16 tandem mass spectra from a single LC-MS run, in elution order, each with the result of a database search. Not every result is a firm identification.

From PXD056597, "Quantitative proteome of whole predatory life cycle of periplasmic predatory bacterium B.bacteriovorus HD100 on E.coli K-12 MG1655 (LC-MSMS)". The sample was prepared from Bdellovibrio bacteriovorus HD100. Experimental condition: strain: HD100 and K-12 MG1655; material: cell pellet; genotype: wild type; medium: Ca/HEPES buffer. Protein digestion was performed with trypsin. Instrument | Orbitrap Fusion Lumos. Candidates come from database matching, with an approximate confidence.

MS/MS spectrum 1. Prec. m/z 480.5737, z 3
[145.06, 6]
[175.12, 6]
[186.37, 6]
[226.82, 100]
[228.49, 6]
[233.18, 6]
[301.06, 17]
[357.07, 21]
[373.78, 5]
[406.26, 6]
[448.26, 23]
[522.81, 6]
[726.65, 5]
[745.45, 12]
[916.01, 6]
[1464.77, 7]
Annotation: -
Proposed sequence: no peptide assigned

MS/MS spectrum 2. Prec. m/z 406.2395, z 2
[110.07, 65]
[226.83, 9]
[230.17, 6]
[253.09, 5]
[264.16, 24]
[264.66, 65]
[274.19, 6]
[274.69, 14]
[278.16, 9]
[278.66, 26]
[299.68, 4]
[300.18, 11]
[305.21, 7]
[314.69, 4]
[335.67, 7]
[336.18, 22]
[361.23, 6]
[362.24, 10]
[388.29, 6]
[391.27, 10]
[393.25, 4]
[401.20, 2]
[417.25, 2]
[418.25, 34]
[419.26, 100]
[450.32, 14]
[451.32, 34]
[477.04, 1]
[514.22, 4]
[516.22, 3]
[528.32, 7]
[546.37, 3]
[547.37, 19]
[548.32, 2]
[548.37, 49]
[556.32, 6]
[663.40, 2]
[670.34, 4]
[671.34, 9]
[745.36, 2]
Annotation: -
Proposed sequence: no peptide assigned

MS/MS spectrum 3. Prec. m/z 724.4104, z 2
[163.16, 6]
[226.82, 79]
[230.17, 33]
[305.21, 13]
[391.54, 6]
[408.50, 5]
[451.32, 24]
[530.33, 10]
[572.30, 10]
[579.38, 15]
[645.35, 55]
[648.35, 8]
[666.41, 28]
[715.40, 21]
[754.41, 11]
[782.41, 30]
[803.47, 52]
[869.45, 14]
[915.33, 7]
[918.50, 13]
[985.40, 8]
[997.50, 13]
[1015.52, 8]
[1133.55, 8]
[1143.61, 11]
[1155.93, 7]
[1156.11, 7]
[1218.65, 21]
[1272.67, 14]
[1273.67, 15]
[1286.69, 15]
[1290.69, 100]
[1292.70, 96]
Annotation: -
Proposed sequence: not identified

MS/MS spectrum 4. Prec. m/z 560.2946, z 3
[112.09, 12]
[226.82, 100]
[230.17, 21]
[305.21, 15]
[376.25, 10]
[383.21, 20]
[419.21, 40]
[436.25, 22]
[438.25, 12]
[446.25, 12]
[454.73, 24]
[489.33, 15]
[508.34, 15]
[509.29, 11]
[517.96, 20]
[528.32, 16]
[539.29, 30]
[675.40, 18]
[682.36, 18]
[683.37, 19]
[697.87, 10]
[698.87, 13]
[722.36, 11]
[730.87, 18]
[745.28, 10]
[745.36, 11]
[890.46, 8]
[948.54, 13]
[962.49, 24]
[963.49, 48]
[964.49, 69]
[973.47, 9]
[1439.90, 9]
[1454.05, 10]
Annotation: -
Proposed sequence: unknown

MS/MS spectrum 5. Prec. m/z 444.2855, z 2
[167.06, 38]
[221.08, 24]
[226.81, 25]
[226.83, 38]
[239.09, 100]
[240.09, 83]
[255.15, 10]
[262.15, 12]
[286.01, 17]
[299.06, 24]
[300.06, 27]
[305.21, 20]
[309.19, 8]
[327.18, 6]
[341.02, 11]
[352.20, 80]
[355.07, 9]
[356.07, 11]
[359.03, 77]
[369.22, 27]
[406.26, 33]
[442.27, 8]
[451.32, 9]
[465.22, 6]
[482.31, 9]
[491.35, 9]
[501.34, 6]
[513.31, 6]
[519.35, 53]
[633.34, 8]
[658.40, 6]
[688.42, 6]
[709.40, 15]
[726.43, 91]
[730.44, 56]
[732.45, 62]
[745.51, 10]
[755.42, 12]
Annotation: -
Proposed sequence: unassigned

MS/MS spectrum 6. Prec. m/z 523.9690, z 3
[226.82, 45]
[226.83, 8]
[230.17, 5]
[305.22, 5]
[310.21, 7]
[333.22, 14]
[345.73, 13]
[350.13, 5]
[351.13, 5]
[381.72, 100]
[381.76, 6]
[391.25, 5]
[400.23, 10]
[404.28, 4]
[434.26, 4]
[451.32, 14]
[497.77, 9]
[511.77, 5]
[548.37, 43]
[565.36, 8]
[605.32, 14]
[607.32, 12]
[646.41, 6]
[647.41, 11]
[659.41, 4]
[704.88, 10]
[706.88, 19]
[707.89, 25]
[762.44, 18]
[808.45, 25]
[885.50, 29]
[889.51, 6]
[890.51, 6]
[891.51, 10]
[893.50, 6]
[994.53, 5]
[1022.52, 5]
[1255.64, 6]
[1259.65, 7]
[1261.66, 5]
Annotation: -
Proposed sequence: unknown

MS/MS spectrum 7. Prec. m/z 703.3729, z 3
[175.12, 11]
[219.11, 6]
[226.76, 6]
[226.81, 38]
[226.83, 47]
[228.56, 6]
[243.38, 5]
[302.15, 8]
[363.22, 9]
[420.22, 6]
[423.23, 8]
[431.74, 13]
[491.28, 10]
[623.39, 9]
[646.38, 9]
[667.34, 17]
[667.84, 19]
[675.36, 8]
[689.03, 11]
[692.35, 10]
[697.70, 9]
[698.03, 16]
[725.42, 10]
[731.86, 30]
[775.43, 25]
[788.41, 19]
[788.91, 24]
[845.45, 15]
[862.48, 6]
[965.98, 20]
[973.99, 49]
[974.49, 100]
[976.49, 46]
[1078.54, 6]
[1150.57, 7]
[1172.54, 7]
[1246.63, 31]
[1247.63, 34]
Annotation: 175.12 -> y(1) | 302.15 -> y(3)-NH3 | 363.22 -> b(3)++ | 420.22 -> y(4) | 423.23 -> b(4)-NH3++ | 431.74 -> b(4)++ | 646.38 -> y(6) | 667.34 -> b(9)++ | 667.84 -> b(9)++ isotope | 692.35 -> y(13)++ | 697.70 -> p-NH3+++ | 698.03 -> p-NH3+++ isotope | 725.42 -> b(3) | 731.86 -> b(10)++ | 775.43 -> y(7) | 788.41 -> b(11)++ | 788.91 -> b(11)++ isotope | 845.45 -> b(4)-NH3 | 862.48 -> b(4) | 1078.54 -> y(10) | 1246.63 -> y(12) | 1247.63 -> y(12) isotope
Proposed sequence: (tmtpro)-TYRHPASTDELITGSR (confidence 99%)

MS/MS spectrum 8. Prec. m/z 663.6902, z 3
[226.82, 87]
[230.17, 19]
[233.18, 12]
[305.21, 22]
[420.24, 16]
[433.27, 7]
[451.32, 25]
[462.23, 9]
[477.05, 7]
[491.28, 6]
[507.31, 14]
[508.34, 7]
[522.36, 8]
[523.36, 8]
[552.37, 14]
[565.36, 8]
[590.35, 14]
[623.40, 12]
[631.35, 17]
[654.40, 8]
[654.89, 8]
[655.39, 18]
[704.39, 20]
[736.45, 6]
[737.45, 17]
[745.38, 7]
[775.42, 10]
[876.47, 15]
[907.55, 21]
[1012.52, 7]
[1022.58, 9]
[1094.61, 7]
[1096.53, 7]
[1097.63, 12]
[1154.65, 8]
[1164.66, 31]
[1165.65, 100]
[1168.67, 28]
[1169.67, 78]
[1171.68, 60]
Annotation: -
Proposed sequence: unassigned

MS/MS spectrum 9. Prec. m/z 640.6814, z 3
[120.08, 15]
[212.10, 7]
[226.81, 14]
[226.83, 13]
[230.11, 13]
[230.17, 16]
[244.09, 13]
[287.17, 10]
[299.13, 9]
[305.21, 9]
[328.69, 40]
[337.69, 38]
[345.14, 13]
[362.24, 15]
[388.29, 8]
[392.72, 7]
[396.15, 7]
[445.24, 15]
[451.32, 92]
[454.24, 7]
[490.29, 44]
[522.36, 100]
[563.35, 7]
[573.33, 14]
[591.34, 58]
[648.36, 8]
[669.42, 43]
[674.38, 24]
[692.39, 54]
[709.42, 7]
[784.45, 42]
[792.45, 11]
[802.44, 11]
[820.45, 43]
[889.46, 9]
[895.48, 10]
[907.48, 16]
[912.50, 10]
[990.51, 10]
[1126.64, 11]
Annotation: 120.08 -> imm F | 212.10 -> QT-H2O internal | 230.11 -> QT internal | 244.09 -> QD internal | 305.21 -> cleaved tag | 345.14 -> TQD internal | 362.24 -> b(1) | 451.32 -> y(1) | 490.29 -> b(2) | 522.36 -> y(2) | 563.35 -> a(3) | 573.33 -> b(3)-H2O | 591.34 -> b(3) | 669.42 -> y(3) | 674.38 -> b(4)-H2O | 692.39 -> b(4) | 784.45 -> y(4) | 792.45 -> a(5) | 802.44 -> b(5)-H2O | 820.45 -> b(5) | 889.46 -> b(6)-H2O | 895.48 -> y(5)-NH3 | 907.48 -> b(6) | 912.50 -> y(5) | 990.51 -> b(7)-H2O
Proposed sequence: (tmtpro)-GQTTQSTQDFAK(tmtpro) (confidence 99%)

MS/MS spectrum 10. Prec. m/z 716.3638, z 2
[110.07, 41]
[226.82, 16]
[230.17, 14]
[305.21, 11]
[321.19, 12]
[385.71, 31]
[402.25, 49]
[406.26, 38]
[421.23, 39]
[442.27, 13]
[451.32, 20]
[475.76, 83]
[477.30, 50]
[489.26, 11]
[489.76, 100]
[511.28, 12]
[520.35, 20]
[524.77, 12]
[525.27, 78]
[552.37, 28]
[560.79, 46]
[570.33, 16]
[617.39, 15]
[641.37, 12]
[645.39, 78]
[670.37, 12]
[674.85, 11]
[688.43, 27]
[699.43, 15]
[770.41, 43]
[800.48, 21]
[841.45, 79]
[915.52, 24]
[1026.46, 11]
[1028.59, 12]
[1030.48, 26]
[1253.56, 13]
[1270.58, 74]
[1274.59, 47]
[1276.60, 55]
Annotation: 305.21 -> cleaved tag | 402.25 -> y(3) | 406.26 -> b(1) | 670.37 -> b(3) | 1026.46 -> y(8) | 1030.48 -> b(6)
Proposed sequence: (tmtpro)-TYTMNDLNR (confidence 90%)
Probably co-isolated: (tmtpro)-HQAEAHAAIDTFTK(tmtpro), charge 3, m/z 716.73; its peaks: 451.32 -> y(1) | 552.37 -> y(2) | 570.33 -> b(2) | 641.37 -> b(3) | 699.43 -> y(3) | 770.41 -> b(4) | 800.48 -> y(4) | 841.45 -> b(5) | 1028.59 -> y(6)

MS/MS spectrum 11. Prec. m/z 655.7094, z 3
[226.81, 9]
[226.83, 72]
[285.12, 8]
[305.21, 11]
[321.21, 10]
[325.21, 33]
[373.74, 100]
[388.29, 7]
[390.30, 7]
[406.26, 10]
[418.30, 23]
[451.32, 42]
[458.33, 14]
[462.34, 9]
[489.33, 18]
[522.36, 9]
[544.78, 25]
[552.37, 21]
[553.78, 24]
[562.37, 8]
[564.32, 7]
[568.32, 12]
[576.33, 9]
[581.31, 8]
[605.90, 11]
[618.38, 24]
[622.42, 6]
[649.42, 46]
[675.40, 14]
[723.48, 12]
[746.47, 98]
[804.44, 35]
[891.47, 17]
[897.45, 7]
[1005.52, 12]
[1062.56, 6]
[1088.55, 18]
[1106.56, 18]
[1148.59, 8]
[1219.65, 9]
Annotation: 305.21 -> cleaved tag | 325.21 -> y(3)++ | 373.74 -> y(4)++ | 390.30 -> a(1) | 418.30 -> b(1) | 451.32 -> y(1) | 489.33 -> b(2) | 552.37 -> y(2) | 618.38 -> b(3) | 649.42 -> y(3) | 675.40 -> b(4) | 746.47 -> y(4) | 804.44 -> b(5) | 891.47 -> b(6) | 1005.52 -> b(7) | 1088.55 -> b(8)-H2O | 1106.56 -> b(8) | 1219.65 -> b(9)
Proposed sequence: (tmtpro)-IAEGESNTLPPTK(tmtpro) (confidence 99%)

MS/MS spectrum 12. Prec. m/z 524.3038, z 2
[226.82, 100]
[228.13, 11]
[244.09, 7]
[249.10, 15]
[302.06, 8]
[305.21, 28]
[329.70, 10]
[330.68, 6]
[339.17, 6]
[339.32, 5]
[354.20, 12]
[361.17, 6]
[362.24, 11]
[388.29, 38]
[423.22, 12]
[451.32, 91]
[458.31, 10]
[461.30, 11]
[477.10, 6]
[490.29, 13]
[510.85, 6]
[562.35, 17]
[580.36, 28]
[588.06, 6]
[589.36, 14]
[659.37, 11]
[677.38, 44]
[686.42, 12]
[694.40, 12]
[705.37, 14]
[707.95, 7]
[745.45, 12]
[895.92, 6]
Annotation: -
Proposed sequence: unidentified

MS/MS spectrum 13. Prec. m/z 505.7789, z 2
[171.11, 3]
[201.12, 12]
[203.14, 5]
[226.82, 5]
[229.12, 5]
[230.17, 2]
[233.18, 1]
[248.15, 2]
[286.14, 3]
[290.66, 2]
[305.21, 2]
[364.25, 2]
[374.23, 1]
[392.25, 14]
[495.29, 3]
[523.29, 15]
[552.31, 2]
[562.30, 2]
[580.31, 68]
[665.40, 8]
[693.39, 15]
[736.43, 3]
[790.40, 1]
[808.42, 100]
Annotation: 171.11 -> GI internal | 201.12 -> ID-CO internal | 203.14 -> y(2) | 229.12 -> ID internal | 286.14 -> GID internal | 305.21 -> cleaved tag | 364.25 -> a(1) | 392.25 -> b(1) | 495.29 -> a(2) | 523.29 -> b(2) | 552.31 -> a(3) | 562.30 -> b(3)-H2O | 580.31 -> b(3) | 665.40 -> a(4) | 693.39 -> b(4) | 790.40 -> b(5)-H2O | 808.42 -> b(5)
Proposed sequence: (tmtpro)-SMGIDIA (confidence 75%)

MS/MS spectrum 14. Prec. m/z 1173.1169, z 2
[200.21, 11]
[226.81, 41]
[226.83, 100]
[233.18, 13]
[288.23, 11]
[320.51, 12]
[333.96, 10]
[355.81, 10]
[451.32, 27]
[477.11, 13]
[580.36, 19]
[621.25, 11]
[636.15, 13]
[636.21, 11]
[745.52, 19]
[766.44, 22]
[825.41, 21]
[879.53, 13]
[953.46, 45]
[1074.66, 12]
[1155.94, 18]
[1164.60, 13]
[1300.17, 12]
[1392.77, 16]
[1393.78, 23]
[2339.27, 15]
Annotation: 451.32 -> y(1) | 580.36 -> y(2) | 766.44 -> y(3) | 825.41 -> b(4) | 879.53 -> y(4) | 953.46 -> b(5) | 1164.60 -> p-NH3++ | 1392.77 -> y(9) | 1393.78 -> y(9) isotope
Proposed sequence: (tmtpro)-NYNEQPTSVELWEK(tmtpro) (confidence 90%)

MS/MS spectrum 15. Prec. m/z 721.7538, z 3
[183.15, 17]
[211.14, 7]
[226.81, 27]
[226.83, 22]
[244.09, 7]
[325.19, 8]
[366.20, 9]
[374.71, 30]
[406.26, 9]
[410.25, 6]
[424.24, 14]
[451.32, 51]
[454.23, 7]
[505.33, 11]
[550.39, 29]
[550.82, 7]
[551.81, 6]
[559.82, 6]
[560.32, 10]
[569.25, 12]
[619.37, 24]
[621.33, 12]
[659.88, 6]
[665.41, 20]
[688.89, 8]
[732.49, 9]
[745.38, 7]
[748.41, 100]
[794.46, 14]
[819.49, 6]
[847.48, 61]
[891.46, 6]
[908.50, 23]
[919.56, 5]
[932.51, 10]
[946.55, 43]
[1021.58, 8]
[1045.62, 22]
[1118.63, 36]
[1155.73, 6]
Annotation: 183.15 -> PI-CO internal | 211.14 -> PI internal | 244.09 -> NE internal | 406.26 -> b(1) | 451.32 -> y(1) | 454.23 -> PIDQ internal | 505.33 -> b(2) | 550.39 -> y(2) | 550.82 -> y(7)-H2O++ | 559.82 -> y(7)++ | 569.25 -> PIDQD internal | 619.37 -> b(3) | 665.41 -> y(3) | 748.41 -> b(4) | 819.49 -> a(5) | 847.48 -> b(5) | 891.46 -> y(5)-NH3 | 908.50 -> y(5) | 946.55 -> b(6) | 1021.58 -> y(6) | 1045.62 -> b(7) | 1118.63 -> y(7)
Proposed sequence: (tmtpro)-TVNEVVVPIDQDVK(tmtpro) (confidence 99%)

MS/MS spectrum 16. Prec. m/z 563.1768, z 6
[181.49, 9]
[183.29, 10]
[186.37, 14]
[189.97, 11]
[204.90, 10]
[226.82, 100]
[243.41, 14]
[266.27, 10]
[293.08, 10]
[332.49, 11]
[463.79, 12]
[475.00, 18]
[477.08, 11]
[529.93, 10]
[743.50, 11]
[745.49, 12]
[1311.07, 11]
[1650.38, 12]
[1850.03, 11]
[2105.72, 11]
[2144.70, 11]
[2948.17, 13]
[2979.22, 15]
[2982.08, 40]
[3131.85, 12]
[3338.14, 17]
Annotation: -
Proposed sequence: unknown